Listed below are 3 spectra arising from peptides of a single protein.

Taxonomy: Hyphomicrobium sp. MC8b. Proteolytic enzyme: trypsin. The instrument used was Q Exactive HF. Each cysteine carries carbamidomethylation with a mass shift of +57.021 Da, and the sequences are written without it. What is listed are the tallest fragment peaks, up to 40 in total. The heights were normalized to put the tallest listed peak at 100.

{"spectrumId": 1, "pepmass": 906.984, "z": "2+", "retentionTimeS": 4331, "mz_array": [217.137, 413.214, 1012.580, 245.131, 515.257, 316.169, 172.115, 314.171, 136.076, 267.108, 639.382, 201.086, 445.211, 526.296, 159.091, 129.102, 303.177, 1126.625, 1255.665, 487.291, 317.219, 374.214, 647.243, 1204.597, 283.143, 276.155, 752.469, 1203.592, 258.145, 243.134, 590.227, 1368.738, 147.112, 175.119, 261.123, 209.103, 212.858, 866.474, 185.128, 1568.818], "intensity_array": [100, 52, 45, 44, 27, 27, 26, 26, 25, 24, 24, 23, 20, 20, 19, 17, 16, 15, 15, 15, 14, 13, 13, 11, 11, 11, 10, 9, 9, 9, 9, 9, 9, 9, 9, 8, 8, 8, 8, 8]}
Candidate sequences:
* MIAELENPYILIHEK | firm
Fragment annotation: 217.137 a2+, 413.214 y3+, 1012.580 y8+, 245.131 b2+, 316.169 b3+, 314.171 internal IAE, 136.076 immonium Y, 267.108 internal HE, 639.382 y5+, 201.086 internal AE, 445.211 b4+, 526.296 y4+, 129.102 y1-H2O+, 1126.625 y9+, 1255.665 y10+, 487.291 internal PYIL, 276.155 y2+, 752.469 y6+, 258.145 y2-H2O+, 243.134 internal EL, 1368.738 y11+, 147.112 y1+, 261.123 internal PY, 185.128 internal IA, 1568.818 y13+

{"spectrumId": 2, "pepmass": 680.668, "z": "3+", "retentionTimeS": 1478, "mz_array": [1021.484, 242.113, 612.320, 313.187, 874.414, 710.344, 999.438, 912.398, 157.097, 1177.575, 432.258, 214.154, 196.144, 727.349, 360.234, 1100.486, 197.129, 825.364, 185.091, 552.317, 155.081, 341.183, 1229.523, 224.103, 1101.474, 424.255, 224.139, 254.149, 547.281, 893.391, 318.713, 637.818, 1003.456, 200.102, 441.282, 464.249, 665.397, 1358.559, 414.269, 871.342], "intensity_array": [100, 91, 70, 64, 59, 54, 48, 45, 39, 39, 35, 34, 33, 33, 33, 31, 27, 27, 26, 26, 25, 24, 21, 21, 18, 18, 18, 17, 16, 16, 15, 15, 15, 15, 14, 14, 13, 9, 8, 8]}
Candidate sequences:
* QIKAQIEETSSDYDREK | firm
Fragment annotation: 313.187 internal AQI, 874.414 b15-NH3++, 710.344 y5+, 999.438 y8+, 912.398 y7+, 432.258 y3+, 214.154 a2+, 1100.486 y9+, 825.364 y6+, 552.317 b5-NH3+, 1229.523 y10+, 424.255 b4-NH3+, 224.139 b2-H2O+, 547.281 y4+, 441.282 b4+, 665.397 b6-NH3+, 1358.559 y11+
Likely also present: SPGVFFDHDRGK (2+), giving 185.091 b2+, 242.113 b3+, 341.183 b4+, 360.234 y3+, 612.320 y5+, 727.349 y6+, 1021.484 y8+, 1177.575 y10+

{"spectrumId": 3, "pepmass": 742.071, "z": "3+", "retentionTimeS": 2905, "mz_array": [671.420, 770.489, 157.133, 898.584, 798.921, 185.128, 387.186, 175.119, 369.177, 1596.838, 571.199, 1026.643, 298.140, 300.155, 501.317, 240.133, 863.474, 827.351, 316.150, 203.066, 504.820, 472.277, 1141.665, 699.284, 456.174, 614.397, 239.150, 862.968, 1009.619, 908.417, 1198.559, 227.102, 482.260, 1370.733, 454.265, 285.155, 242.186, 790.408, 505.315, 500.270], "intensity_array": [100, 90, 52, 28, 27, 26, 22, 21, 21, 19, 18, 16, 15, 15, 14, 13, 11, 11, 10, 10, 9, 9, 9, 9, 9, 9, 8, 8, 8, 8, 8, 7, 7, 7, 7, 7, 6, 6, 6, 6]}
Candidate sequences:
* ALDSLKPENDDQKVGINIVR | good
* SLDALKPENDDQKVGINIVR | speculative
More than one sequence is compatible with the scan.
Fragment annotation for the leading candidate: 671.420 y6+, 770.489 y7+, 157.133 a2+, 898.584 y8+, 798.921 y14++, 185.128 b2+, 387.186 b4+, 175.119 y1+, 369.177 b4-H2O+, 1596.838 y14+, 571.199 internal PENDD, 1026.643 y9+, 298.140 internal LDS-H2O, 300.155 b3+, 501.317 y4+, 863.474 y15++ isotope, 316.150 internal LDS, 203.066 internal DS, 472.277 a5+, 1141.665 y10+, 456.174 internal PEND, 614.397 y5+, 862.968 y15++, 1009.619 y9-NH3+, 1198.559 b11+, 227.102 internal PE, 482.260 b5-H2O+, 1370.733 y12+, 285.155 internal GIN, 242.186 internal LK, 790.408 y14-NH3++, 505.315 y9-NH3++, 500.270 b5+

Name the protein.
Chaperonin GroEL (groEL, A0A1I7MYD5, Hyphomicrobium facile).

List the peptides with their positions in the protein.
MIAELENPYILIHEK (210-224), QIKAQIEETSSDYDREK (347-363), ALDSLKPENDDQKVGINIVR (424-443).

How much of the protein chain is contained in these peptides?
Of 548 residues, they cover 52 (9%).